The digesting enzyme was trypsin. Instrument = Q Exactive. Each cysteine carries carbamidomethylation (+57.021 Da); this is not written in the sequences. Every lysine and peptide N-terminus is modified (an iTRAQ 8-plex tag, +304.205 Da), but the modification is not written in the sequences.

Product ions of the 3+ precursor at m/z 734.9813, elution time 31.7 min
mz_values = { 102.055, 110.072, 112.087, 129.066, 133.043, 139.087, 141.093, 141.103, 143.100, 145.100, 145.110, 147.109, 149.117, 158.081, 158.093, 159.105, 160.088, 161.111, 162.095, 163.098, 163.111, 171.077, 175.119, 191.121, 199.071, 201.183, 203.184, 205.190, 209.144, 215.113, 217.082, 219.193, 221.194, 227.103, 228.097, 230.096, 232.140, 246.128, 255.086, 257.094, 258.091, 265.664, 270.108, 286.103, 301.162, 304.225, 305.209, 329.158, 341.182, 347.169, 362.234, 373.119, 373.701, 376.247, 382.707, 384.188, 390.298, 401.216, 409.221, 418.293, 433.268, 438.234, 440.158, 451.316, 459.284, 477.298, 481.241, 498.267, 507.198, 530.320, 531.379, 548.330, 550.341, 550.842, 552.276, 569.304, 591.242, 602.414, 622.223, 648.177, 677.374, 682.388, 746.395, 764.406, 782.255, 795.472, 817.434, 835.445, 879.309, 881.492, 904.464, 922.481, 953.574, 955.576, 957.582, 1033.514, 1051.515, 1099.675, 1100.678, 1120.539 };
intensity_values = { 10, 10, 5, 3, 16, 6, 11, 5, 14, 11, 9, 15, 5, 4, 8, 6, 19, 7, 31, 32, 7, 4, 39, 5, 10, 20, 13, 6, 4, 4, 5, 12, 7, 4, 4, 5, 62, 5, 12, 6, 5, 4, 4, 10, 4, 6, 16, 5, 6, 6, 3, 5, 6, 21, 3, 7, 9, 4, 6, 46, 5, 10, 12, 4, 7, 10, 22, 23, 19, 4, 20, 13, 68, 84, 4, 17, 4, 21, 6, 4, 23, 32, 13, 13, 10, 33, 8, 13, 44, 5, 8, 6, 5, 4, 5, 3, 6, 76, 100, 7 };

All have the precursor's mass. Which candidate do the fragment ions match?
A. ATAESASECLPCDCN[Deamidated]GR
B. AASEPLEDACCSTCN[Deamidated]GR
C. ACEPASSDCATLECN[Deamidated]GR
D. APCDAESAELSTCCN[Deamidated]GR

The answer is ATAESASECLPCDCN[Deamidated]GR, option A.

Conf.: 99%
Explained peaks:
102.055: Imm-E
112.087: Imm-R-NH3
133.043: Imm-C(cam)
158.093: y1-NH3+
175.119: y1+
215.113: y2-NH3+
232.140: y2+
329.158: y3-H2O+
347.169: y3+
373.119: internal PCD
376.247: b1+
440.158: y7++
459.284: b2-H2O+
477.298: b2+
507.198: y4+
530.320: b3-H2O+
548.330: b3+
622.223: y5+
648.177: internal PCDCN[Deamidated]
677.374: b4+
746.395: b5-H2O+
764.406: b5+
782.255: y6+
817.434: b6-H2O+
835.445: b6+
879.309: y7+
904.464: b7-H2O+
922.481: b7+
1033.514: b8-H2O+
1051.515: b8+